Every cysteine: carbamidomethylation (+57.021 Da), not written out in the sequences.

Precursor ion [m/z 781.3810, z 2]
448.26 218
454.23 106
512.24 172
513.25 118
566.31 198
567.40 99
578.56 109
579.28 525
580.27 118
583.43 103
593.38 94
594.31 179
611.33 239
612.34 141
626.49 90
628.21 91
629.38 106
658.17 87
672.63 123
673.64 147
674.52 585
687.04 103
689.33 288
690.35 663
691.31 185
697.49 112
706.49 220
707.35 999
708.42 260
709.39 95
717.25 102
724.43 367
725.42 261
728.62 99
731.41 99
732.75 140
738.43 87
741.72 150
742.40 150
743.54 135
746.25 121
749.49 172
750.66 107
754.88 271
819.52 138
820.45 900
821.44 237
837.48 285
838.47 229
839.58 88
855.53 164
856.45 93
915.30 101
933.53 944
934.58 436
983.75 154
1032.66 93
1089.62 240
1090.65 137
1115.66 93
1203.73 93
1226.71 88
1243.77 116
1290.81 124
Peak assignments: 448.26 y4 | 512.24 b6-H2O | 579.28 y5 | 580.27 y5 isotope | 611.33 b7-H2O | 629.38 b7 | 689.33 y6-H2O | 690.35 y6-NH3 | 691.31 y6-NH3 isotope | 707.35 y6 | 708.42 y6 isotope | 724.43 b8-H2O | 742.40 b8 | 820.45 y7 | 821.44 y7 isotope | 837.48 b9-H2O | 855.53 b9 | 856.45 b9 isotope | 933.53 y8 | 934.58 y8 isotope | 1032.66 y9 | 1089.62 y10 | 1090.65 y10 isotope | 1203.73 y11 | 1243.77 b12 | 1290.81 y12
Leading candidate: EAASNGVLIQMEKGD
Confidence: 99%
Other possibilities: -
Mods: none; Formula: C64H108N18O25S; Calculated monoisotopic mass: 1560.7454 Da; Mass error: +1.3 ppm

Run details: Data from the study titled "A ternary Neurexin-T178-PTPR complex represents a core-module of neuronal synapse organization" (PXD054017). Species in the dataset: Mus musculus and Rattus norvegicus. Recorded for this sample: material: brain membrane fraction; treatment: affinity purification with anti-NRX1-3; method: Orbitrap Elite, CID top10. enzyme=trypsin. MS2 fragmentation method: CID. Fragment masses are of low resolution, good to about 0.5 m/z.